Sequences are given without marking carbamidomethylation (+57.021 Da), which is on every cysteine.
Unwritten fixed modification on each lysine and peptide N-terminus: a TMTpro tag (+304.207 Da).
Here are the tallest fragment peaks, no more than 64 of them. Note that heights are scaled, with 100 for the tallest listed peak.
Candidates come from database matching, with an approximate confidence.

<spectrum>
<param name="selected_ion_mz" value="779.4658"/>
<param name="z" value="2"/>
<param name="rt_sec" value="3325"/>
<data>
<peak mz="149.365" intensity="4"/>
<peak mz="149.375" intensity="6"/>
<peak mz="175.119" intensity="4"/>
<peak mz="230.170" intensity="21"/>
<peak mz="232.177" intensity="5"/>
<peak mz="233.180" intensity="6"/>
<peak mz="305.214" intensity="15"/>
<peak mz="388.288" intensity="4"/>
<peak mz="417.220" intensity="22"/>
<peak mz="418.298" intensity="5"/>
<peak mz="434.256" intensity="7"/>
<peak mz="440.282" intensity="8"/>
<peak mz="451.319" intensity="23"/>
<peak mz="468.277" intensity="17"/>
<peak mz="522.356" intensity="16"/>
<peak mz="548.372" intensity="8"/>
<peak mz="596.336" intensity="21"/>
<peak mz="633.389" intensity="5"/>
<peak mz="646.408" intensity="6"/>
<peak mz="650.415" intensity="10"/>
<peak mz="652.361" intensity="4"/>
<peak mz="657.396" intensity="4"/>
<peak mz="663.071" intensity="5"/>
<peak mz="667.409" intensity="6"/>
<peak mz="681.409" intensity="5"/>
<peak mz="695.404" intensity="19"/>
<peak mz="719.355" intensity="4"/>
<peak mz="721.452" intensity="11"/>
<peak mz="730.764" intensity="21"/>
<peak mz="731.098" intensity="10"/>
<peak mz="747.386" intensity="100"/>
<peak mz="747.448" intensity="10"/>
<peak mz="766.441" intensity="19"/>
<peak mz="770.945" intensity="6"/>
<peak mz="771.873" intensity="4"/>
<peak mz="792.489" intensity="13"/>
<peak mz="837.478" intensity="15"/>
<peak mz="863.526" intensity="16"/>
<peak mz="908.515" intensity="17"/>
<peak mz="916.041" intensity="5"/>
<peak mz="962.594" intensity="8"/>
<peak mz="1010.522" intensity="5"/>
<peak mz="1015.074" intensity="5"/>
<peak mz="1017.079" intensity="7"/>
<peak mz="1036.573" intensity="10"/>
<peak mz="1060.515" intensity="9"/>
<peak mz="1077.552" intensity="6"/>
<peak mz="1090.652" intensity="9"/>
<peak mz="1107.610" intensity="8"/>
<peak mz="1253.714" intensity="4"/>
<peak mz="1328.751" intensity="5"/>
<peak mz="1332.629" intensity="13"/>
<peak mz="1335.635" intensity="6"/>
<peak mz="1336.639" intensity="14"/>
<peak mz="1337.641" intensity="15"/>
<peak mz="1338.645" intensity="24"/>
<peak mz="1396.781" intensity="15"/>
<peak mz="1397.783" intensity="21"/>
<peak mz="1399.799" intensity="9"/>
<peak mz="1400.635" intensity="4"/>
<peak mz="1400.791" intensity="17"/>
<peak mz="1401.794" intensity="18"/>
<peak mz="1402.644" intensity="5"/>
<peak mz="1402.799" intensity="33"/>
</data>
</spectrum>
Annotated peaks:
451.319: y1 +K
522.356: y2 +A
650.415: y3 +Q
721.452: y4 +A
792.489: y5 +A
863.526: y6 +A
962.594: y7 +V
1090.652: y8 +Q
468.277: b1 +Y
596.336: b2 +Q
695.404: b3 +V
766.441: b4 +A
837.478: b5 +A
908.515: b6 +A
1036.573: b7 +Q
1107.610: b8 +A
633.389: y3-NH3
440.282: a1
667.409: a3
770.945: p-NH3(2+)
305.214: tag ion
Ranking:
  YQVAAAQAK	99%
PTMs: only the fixed ones | Molecular formula: C58[13C]14H118N14[15N]4O19 | Monoisotopic mass: 1556.9172 Da | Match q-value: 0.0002 | Taxon: Homo sapiens | Neutral mass: 1556.917 Da

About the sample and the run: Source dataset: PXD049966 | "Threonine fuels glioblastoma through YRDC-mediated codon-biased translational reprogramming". The specimen is from Homo sapiens. Protein cleavage by trypsin. These are HCD spectra acquired on Orbitrap Fusion Lumos.